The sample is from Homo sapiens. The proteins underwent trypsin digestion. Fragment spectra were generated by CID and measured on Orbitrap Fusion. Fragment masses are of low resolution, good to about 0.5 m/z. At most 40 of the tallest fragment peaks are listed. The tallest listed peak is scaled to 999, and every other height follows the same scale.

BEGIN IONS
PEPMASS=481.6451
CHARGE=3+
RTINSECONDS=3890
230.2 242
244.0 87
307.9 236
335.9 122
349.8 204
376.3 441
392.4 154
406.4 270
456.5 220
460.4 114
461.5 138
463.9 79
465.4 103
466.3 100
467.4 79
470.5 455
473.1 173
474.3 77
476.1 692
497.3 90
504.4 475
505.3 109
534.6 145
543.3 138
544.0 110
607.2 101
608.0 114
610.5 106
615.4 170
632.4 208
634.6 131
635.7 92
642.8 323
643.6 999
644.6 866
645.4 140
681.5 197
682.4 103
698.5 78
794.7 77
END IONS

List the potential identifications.
[TMT6plex]-RQLALQQK[TMT6plex] (99%)

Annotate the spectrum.
349.8 = b4^2; 376.3 = y1; 406.4 = b5^2; 461.5 = b6-H2O^2; 465.4 = y6^2; 470.5 = b6^2; 476.1 = precursor-H2O^3; 497.3 = b2-NH3; 504.4 = y2; 505.3 = y2 M+1; 534.6 = b7^2; 610.5 = b3-NH3; 615.4 = y3-NH3; 632.4 = y3; 698.5 = b4; 794.7 = b5-NH3

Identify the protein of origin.
Pleckstrin homology-like domain family B member 1 (PHLDB1, Q86UU1), residues 1033 to 1040.

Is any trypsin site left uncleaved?
Cleavage did not occur after R1; the total is 1.

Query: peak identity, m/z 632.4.
The ion y3 gives the peak at m/z 632.4; it corresponds to the last 3 residues (QQK), charge 1+.

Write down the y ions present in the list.
y1, y2, y3 and y6.